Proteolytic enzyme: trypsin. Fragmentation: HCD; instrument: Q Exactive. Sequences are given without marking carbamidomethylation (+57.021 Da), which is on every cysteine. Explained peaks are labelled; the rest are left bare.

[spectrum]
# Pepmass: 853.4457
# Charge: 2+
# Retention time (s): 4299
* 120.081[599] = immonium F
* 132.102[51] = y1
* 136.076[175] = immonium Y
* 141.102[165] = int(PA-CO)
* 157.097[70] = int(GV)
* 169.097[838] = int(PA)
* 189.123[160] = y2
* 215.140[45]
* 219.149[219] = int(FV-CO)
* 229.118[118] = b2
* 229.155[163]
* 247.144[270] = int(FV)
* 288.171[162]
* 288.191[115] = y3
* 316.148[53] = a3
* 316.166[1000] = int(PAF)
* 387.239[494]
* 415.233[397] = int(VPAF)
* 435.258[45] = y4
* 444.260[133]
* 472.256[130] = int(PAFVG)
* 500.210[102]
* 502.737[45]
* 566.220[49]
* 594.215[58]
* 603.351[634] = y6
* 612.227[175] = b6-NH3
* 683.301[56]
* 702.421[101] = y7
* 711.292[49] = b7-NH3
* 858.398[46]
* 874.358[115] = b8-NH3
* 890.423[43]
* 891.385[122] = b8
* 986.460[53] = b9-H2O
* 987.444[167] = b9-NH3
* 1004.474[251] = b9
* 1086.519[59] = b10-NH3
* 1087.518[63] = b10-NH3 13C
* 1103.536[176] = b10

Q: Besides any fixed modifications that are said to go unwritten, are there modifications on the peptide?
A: None to report.

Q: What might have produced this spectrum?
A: VEDNNGVYLVPAFVGL
Est. probability: 0.99

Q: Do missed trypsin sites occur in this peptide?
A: No, none.